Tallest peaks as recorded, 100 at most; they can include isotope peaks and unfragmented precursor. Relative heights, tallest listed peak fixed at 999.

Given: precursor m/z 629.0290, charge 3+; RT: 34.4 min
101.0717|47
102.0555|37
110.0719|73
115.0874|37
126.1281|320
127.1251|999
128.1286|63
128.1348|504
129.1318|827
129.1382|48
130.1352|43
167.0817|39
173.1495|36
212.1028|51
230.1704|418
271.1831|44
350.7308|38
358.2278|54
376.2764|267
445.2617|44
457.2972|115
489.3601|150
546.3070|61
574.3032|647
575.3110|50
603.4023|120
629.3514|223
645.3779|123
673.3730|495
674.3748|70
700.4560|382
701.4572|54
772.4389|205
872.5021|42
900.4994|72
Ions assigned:
y1: 376.2764
y2: 489.3601
y3: 603.4023
y4: 700.4560
y4^2: 350.7308
y6: 872.5021
b2: 445.2617
b3: 574.3032
b4: 673.3730
b5: 772.4389
b6: 900.4994
a3: 546.3070
a4: 645.3779
PN internal: 212.1028
immonium Q: 101.0717
immonium E: 102.0555
whole tag: 230.1704
reporter ion: 126.1281
reporter ion: 127.1251
reporter ion: 128.1286
reporter ion: 128.1348
reporter ion: 129.1318
reporter ion: 129.1382
reporter ion: 130.1352
b3 isotope: 575.3110
b4 isotope: 674.3748
y4 isotope: 701.4572
Best candidate: [TMT6plex]-SQEVVQLGDPNIK[TMT6plex] (prob. 0.99)
Intensity explained: 91%
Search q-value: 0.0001
Protein: Collagen alpha-1(VI) chain (col6a1, A0AB32U3A8)
Organism: Danio rerio
Observed mass: 1884.065 Da

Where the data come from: The sample was sourced from Danio rerio. Sample conditions: material: liver; time: 21 days exposure. Proteins were digested with trypsin. Data were collected on Q Exactive.